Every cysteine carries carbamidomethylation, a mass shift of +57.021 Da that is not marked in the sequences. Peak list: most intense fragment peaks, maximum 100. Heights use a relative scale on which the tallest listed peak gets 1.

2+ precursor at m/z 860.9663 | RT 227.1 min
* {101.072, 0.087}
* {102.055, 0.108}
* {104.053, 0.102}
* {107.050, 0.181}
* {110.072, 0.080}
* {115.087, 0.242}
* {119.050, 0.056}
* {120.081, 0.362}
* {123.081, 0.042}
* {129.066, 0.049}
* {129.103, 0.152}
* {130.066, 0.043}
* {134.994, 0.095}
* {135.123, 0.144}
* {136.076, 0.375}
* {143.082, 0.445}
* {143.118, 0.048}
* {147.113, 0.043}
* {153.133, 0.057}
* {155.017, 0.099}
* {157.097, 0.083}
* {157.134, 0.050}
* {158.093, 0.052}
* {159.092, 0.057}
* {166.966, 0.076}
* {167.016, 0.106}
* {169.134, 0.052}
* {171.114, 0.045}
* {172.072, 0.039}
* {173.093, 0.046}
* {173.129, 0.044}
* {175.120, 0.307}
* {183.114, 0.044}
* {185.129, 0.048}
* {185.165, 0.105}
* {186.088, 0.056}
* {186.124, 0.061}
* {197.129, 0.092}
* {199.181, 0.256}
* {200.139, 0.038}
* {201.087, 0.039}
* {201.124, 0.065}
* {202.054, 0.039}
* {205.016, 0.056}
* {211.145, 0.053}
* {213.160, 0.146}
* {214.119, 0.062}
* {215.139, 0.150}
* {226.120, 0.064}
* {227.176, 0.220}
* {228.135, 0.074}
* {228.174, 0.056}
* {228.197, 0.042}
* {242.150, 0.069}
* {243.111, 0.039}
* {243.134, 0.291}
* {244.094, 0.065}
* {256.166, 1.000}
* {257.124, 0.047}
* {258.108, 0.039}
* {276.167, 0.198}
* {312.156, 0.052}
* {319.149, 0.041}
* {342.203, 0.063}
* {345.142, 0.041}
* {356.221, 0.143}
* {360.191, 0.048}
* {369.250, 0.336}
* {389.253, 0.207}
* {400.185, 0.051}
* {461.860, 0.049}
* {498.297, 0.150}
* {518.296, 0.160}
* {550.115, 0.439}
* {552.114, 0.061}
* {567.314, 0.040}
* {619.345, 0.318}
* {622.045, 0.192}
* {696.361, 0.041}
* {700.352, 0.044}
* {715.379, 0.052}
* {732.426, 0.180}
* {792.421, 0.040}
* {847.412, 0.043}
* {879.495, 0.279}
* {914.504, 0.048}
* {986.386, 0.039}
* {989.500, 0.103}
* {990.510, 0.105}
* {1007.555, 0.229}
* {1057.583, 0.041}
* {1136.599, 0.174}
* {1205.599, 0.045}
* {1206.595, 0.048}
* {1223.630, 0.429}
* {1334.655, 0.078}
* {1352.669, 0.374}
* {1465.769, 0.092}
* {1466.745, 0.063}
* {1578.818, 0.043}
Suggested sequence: [Carbamyl]-VLLESEQFLTELTR [probable]
Mods: carbamylation on the N-terminus
Formula: C76H125N19O26
Theoretical neutral mass: 1719.9043 Da
Mass error: +8.0 ppm
Explained intensity: 61%
Order not fixed by the main ion series: none
Marked peaks:
m/z 175.120: y1
m/z 276.167: y2
m/z 389.253: y3
m/z 518.296: y4
m/z 619.345: y5
m/z 732.426: y6
m/z 879.495: y7
m/z 1007.555: y8
m/z 1136.599: y9
m/z 1223.630: y10
m/z 1352.669: y11
m/z 1465.769: y12
m/z 143.082: b1
m/z 256.166: b2
m/z 369.250: b3
m/z 498.297: b4
m/z 989.500: b8
m/z 158.093: y1-NH3
m/z 1206.595: y10-NH3
m/z 1334.655: y11-H2O
m/z 567.314: b5-H2O
m/z 696.361: b6-H2O
m/z 115.087: a1
m/z 228.174: a2
m/z 197.129: int LT-H2O
m/z 199.181: int LL-CO
m/z 215.139: int LT
m/z 227.176: int LL
m/z 243.134: int LE
m/z 258.108: int EQ
m/z 345.142: int SEQ
m/z 356.221: int LLE
m/z 101.072: imm Q
m/z 102.055: imm E
m/z 120.081: imm F
m/z 990.510: b8+i

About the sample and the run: Species: Homo sapiens. Proteomic profiling of the brain-metastatic breast cancer cell line 231-BR, looking for biomarkers and therapeutic targets of brain metastasis. The runs appear to be fractions or samples (S1-S4) with replicate injections. Protease: trypsin. The technique used to fragment the peptides was HCD.